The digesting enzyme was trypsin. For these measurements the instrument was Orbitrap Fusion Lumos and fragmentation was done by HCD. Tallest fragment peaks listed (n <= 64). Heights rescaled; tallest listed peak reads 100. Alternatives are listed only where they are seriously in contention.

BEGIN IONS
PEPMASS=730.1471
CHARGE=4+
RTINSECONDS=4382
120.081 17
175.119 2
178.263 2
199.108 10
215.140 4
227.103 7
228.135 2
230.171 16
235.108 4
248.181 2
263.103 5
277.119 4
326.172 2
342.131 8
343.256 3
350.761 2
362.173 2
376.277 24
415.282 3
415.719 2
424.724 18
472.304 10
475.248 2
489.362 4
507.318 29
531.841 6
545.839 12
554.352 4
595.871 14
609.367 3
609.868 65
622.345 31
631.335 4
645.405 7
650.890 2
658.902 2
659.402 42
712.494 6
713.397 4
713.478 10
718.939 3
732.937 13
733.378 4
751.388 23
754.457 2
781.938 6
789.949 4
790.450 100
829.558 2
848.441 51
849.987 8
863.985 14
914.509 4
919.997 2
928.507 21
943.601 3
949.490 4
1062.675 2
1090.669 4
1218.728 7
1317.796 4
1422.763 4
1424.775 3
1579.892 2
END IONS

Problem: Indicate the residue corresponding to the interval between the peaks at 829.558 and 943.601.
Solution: The observed gap, 114.043, agrees with the residue mass of asparagine (N), 114.043.

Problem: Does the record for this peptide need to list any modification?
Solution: Affirmative: a TMT 6/10/11-plex tag on the N-terminus, a TMT 6/10/11-plex tag on K2 and a TMT 6/10/11-plex tag on K18.

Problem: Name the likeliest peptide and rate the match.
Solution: {"[TMT6plex]-IK[TMT6plex]ENFQVFDFELTPEDMK[TMT6plex]": "99%"}

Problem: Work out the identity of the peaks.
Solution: 790.450 b_9++, 609.868 b_6++, 848.441 y_5+, 659.402 b_7++, 622.345 y_3+, 507.318 y_2+, 376.277 y_1+, 751.388 y_4+, 928.507 b_11++, 424.724 y_5++, 120.081 F immonium, 230.171 tag ion, 863.985 b_10++, 732.937 b_8++, 545.839 b_5++, 199.108 internal TP, 472.304 b_4++, 342.131 internal PED, 227.103 internal PE, 1218.728 b_6+, 781.938 b_9-NH3++, 263.103 internal FD, 949.490 y_6+, 733.378 y_4-H2O+, 235.108 internal FD-CO, 277.119 internal FE, 1090.669 b_5+, 1317.796 b_7+, 215.140 internal LT, 415.282 b_3++, 943.601 b_4+, 343.256 b_1+, 1579.892 b_9+, 650.890 b_7-NH3++, 350.761 b_2++, 362.173 internal VFD, 919.997 b_11-NH3++, 415.719 y_5-H2O++, 1062.675 a_5+, 829.558 b_3+, 475.248 y_6++, 228.135 internal QV

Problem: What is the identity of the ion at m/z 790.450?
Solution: Peak m/z 790.450 -> b_9++: the first 9 residues (IKENFQVFD), charge 2+.

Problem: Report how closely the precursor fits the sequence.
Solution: Calc. m/z 730.1461, error +1.4 ppm.

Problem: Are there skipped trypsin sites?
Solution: n = 1; after K2.